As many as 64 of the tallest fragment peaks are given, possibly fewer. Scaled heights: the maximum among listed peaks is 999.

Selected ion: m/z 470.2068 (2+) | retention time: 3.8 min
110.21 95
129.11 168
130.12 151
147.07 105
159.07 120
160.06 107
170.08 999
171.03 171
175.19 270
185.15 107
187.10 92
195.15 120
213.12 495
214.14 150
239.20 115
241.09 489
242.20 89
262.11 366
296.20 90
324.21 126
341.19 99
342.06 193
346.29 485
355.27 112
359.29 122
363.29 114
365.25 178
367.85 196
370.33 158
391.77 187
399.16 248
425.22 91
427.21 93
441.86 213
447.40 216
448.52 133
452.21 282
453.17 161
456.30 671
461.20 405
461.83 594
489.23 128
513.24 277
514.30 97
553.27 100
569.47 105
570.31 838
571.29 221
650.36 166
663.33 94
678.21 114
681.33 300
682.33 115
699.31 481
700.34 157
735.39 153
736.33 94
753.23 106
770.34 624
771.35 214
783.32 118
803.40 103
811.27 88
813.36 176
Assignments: 262.11 is y3 +GEG | 363.29 is y4 +T | 811.27 is y8 | 678.21 is b6 | 735.39 is b7 +G | 187.10 is y2-H2O | 241.09 is b2-NH3 | 461.20 is p-H2O++ | 736.33 is b7 13C
Shortlist:
1. KEFGDTGEG 75%

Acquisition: The sample comes from Homo sapiens. enzyme=trypsin. The instrument in this experiment was Orbitrap Fusion Lumos; ions were fragmented by HCD. Expect fragment mass errors of up to 0.5 m/z.